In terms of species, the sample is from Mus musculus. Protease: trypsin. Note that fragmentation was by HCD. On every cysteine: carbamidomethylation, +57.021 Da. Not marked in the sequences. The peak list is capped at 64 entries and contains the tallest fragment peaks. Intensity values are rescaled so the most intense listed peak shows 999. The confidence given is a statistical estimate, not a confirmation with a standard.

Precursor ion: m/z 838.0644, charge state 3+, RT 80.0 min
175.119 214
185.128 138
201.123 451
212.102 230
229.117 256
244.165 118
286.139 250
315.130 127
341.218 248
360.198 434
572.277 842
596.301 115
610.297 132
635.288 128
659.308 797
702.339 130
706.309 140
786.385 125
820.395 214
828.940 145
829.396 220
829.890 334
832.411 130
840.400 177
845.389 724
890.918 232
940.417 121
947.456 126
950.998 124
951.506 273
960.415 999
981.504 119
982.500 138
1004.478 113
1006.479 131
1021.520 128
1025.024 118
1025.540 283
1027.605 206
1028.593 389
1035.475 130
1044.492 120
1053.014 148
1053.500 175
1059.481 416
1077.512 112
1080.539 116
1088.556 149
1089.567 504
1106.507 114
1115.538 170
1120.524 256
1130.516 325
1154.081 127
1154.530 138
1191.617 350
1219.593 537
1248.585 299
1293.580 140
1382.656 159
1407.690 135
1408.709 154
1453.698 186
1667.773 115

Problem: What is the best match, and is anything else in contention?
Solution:
* LATDLPGHADEVYAVDWSPDGQR, probability 99%

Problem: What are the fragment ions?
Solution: 175.119 [y1], 360.198 [y3], 572.277 [y5], 659.308 [y6], 845.389 [y7], 960.415 [y8], 1059.481 [y9], 1130.516 [y10], 1293.580 [y11], 185.128 [b2], 1120.524 [b11], 1219.593 [b12], 610.297 [b12^2], 1382.656 [b13], 1453.698 [b14], 1667.773 [b16], 201.123 [int DL-CO], 229.117 [int DL], 286.139 [int AVD]

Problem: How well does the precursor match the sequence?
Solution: The deviation from the calculated m/z of 838.0628 is +1.9 ppm.